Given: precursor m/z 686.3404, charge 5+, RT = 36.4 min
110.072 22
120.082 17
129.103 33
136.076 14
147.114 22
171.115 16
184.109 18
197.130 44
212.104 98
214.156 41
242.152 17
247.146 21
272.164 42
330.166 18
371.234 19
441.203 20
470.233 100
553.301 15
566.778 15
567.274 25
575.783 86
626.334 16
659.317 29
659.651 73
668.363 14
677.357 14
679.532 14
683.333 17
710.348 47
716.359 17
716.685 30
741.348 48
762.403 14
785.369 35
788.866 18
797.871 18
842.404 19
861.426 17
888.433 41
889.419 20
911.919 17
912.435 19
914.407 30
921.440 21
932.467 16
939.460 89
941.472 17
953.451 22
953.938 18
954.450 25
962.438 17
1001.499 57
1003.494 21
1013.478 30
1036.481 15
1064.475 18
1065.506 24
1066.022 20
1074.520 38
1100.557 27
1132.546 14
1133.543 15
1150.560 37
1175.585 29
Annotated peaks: 147.114 (y(1)); 626.334 (y(5)); 842.404 (y(7)); 939.460 (y(8)); 470.233 (y(8) 2+); 1150.560 (y(10)); 575.783 (y(10) 2+); 1100.557 (y(29) 3+); 242.152 (b(2)); 129.103 (y(1)-H2O); 921.440 (y(8)-H2O); 1036.481 (y(9)-NH3); 1132.546 (y(10)-H2O); 1133.543 (y(10)-NH3); 566.778 (y(10)-H2O 2+); 567.274 (y(10)-NH3 2+); 441.203 (b(4)-NH3); 553.301 (b(5)-H2O); 1074.520 (b(19)-NH3 2+); 214.156 (a(2)); 330.166 (internal-ITD); 110.072 (immonium H); 136.076 (immonium Y)
Hits:
1. QITDLLDAAGMKYHVYDETIPNPTDENVHK | low

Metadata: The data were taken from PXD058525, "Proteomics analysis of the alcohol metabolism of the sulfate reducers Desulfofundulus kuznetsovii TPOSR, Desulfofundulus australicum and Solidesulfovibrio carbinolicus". Sample details: material: cells; genotype: wild type; treatment: electron donor: methanol; dose: 20 mM; medium: sulfate basal medium with cobalt and vitamin B12; time: mid-exponential phase. Digestion was done with trypsin. The peptide ions were fragmented by HCD; the mass spectrometer was Orbitrap Exploris 480.